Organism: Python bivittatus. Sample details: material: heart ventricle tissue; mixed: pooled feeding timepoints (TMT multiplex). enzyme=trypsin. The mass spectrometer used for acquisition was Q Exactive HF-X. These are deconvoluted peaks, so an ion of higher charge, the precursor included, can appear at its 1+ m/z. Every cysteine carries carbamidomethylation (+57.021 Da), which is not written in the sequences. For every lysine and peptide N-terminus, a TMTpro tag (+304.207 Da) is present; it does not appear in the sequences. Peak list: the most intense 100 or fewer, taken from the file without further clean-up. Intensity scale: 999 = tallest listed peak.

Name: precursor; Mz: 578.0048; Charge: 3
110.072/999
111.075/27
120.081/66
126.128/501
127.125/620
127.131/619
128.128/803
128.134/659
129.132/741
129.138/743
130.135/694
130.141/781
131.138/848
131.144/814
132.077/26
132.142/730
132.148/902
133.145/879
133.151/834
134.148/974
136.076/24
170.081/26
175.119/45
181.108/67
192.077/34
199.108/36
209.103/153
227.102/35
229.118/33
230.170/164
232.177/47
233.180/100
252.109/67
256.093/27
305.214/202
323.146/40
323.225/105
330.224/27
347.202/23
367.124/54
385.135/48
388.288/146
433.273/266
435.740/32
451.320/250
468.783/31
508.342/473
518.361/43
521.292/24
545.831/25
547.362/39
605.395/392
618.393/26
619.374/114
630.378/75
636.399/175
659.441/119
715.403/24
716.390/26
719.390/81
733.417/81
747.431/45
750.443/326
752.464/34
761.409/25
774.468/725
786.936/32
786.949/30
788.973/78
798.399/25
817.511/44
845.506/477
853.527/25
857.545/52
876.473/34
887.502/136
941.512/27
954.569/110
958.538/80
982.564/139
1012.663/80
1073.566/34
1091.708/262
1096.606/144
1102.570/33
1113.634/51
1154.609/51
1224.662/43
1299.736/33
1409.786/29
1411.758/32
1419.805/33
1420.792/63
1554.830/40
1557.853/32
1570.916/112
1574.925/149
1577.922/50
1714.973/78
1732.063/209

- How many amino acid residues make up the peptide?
  It contains 10 residues.

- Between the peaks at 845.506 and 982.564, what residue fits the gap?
  For a gap of 137.058, the match is histidine (H), with residue mass 137.059.

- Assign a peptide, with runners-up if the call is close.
  #1 QLIDAHNQGK, 99%

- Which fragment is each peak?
  imm(H) = 110.072 | imm(H) iso1 = 111.075 | tag reporter = 126.128 | tag reporter = 127.125 | tag reporter = 127.131 | tag reporter = 128.128 | tag reporter = 128.134 | tag reporter = 129.132 | tag reporter = 129.138 | tag reporter = 130.135 | tag reporter = 130.141 | tag reporter = 131.138 | tag reporter = 131.144 | tag reporter = 132.142 | tag reporter = 132.148 | tag reporter = 133.145 | tag reporter = 133.151 | tag reporter = 134.148 | int(AH-CO) = 181.108 | int(AH) = 209.103 | int(ID) = 229.118 | int(HN) = 252.109 | tag ion = 305.214 | int(AHN) = 323.146 | b1 = 433.273 | y5-NH3^2 = 435.740 | y1 = 451.320 | y2 = 508.342 | a2 = 518.361 | y3-H2O = 618.393 | y3-NH3 = 619.374 | y3 = 636.399 | b3 = 659.441 | y4-NH3 = 733.417 | y4 = 750.443 | b4 = 774.468 | a5 = 817.511 | b5 = 845.506 | y5 = 887.502 | y6-NH3 = 941.512 | a6 = 954.569 | y6 = 958.538 | b6 = 982.564 | y7 = 1073.566 | b7 = 1096.606 | b8 = 1224.662 | y9 = 1299.736

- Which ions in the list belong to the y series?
  y1, y2, y3, y4, y5, y6, y7 and y9.

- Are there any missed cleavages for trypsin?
  None were missed.

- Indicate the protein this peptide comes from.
  Elongator complex protein 3 (ELP3, A0A9F2R3V5), residues 25 to 34.